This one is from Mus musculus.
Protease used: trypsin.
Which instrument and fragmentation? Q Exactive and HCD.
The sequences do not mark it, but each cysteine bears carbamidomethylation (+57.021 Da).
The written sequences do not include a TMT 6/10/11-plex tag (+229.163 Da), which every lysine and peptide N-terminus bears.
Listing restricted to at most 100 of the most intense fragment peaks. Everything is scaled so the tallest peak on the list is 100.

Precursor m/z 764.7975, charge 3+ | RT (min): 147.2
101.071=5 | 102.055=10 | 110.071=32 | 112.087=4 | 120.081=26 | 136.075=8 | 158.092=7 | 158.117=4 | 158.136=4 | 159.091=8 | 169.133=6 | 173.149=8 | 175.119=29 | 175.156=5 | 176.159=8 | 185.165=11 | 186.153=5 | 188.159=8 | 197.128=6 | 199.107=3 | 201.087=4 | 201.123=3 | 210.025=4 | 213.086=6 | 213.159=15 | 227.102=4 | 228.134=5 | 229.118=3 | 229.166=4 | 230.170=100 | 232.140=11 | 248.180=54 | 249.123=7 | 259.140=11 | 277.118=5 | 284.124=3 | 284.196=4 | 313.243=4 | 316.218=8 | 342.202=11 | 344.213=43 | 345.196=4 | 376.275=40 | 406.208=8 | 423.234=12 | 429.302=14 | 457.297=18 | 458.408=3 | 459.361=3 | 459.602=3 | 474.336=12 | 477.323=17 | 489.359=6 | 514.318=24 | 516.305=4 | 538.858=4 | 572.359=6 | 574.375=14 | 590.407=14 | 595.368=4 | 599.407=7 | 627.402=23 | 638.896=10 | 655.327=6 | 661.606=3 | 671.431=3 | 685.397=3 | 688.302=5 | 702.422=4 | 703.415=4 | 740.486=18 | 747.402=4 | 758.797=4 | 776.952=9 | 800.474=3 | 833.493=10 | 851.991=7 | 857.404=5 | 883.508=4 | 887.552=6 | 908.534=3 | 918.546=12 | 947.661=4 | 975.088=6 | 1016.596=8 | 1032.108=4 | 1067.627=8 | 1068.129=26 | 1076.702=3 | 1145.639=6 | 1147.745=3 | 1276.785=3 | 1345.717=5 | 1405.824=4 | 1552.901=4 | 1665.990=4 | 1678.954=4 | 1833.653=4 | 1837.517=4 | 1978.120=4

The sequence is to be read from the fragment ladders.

The 3+ precursor ion, m/z 764.7975, has neutral mass 2291.371 Da.

y ladder from the C-terminus, baseline water + proton = 19.018:
y1 376.275: +357.257 = K(+229.16)
y2 477.323: +101.048 = T
y3 590.407: +113.084 = L/I
y4 947.661: +357.254 = K(+229.16)
y5 1076.702: +129.041 = E
y6 1147.745: +71.043 = A
y7 1276.785: +129.040 = E
y8 1405.824: +129.039 = E
y9 1552.901: +147.077 = F
y10 1665.990: +113.089 = L/I
MH+ - last y ion: 626.39 = residues left unassigned

b series, reading in from the N-terminus, initial value a proton (1.007):
b1 344.213: +343.206 = N with the terminal +229.16
b2 457.297: +113.084 = L/I
b3 514.318: +57.021 = G
b4 627.402: +113.084 = L/I
b5 740.486: +113.084 = L/I
b6 887.552: +147.066 = F
b7 1016.596: +129.044 = E
b8 1145.639: +129.043 = E
b10 1345.717: +200.078 = maybe A + E; order not shown

The peptide comes out as NIGILFEEAEKLTK, calculated mass 2291.371 Da. The mass differences alone cannot distinguish L from I.

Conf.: 99%
Assignments: 102.055 [immonium E]; 120.081 [immonium F]; 201.087 [internal EA]; 230.170 [tag ion]; 249.123 [internal FE-CO]; 277.118 [internal FE]; 284.196 [internal IGI]; 316.218 [a1]; 344.213 [b1]; 376.275 [y1]; 429.302 [a2]; 457.297 [b2]; 474.336 [y4^2]; 477.323 [y2]; 514.318 [b3]; 538.858 [y5^2]; 574.375 [y6^2]; 590.407 [y3]; 599.407 [a4]; 627.402 [b4]; 638.896 [y7^2]; 671.431 [internal AEKL]; 703.415 [y8^2]; 740.486 [b5]; 758.797 [precursor-H2O^3]; 776.952 [y9^2]; 833.493 [y10^2]; 851.991 [b11^2]; 887.552 [b6]; 908.534 [b12^2]; 918.546 [y12^2]; 947.661 [y4]; 975.088 [y13^2]; 1016.596 [b7]; 1076.702 [y5]; 1145.639 [b8]; 1147.745 [y6]; 1276.785 [y7]; 1345.717 [b10]; 1405.824 [y8]; 1552.901 [y9]; 1665.990 [y10]